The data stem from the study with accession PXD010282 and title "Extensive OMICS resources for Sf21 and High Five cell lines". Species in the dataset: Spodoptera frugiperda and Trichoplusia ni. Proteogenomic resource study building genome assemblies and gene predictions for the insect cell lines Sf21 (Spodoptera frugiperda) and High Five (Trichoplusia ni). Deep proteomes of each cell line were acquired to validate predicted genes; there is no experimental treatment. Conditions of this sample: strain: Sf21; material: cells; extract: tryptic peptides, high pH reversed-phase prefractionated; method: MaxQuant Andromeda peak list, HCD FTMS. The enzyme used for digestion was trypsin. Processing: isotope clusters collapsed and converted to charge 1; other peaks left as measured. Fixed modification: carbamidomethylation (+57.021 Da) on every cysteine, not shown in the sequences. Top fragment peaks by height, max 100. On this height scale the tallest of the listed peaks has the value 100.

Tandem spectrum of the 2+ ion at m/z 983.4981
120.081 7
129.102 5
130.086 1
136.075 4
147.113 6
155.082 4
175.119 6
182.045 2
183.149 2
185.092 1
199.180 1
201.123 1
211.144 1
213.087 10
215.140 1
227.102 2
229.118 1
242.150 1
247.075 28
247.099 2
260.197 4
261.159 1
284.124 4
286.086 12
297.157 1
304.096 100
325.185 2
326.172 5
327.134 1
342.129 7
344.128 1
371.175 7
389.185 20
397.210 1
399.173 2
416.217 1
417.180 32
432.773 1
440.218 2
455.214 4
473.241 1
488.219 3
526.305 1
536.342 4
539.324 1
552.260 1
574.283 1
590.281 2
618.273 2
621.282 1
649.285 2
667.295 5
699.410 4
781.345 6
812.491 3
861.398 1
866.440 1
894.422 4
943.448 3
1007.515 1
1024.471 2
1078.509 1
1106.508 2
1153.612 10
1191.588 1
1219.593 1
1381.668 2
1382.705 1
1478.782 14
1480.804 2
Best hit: [Formyl]-AM[Oxidation]GLAPDLPEDLYYLIK, very likely, 90%
Molecular formula: C91H140N18O28S; Share of listed intensity explained: 80%; Backbone bonds with an ion: 10 of 16; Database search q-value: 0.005; Protein: Small ribosomal subunit protein uS15 (RpS13, Q962R6); Observed mass: 1964.982 Da
Annotation:
304.096 → b3
417.180 → b4
247.075 → b2
389.185 → a4
1478.782 → y12
286.086 → b3-H2O
213.087 → internal PD
1153.612 → y9
342.129 → internal PED
147.113 → y1
129.102 → y1-H2O
667.295 → internal PDLPED
326.172 → internal PDL
455.214 → internal DLPE
136.075 → Y immonium
284.124 → internal APD
260.197 → y2
699.410 → y5
536.342 → y4
488.219 → b5
812.491 → y6
183.149 → internal LP-CO
440.218 → internal LYY
399.173 → b4-H2O
227.102 → internal PE
618.273 → internal PEDLY
130.086 → y1-NH3
185.092 → internal PD-CO
242.150 → internal GLA
327.134 → internal YY
201.123 → internal DL-CO
211.144 → internal LP
397.210 → internal LAPD
229.118 → internal DL